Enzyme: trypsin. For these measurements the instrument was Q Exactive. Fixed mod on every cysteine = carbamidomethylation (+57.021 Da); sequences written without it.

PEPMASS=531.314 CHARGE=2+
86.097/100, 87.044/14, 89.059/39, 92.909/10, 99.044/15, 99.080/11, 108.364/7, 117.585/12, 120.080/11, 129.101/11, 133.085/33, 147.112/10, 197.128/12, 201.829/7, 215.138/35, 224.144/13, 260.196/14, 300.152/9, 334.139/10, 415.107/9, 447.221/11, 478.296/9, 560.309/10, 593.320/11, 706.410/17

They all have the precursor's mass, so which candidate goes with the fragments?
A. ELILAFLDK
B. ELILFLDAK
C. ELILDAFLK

Candidate C: ELILDAFLK.

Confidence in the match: confident, 99%
Fragment ions: 86.10 = immonium L/I | 120.08 = immonium F | 129.10 = y1-H2O | 147.11 = y1 | 215.14 = a2 | 260.20 = y2 | 300.15 = internal LDA | 334.14 = internal DAF | 447.22 = internal LDAF | 478.30 = y4 | 593.32 = y5 | 706.41 = y6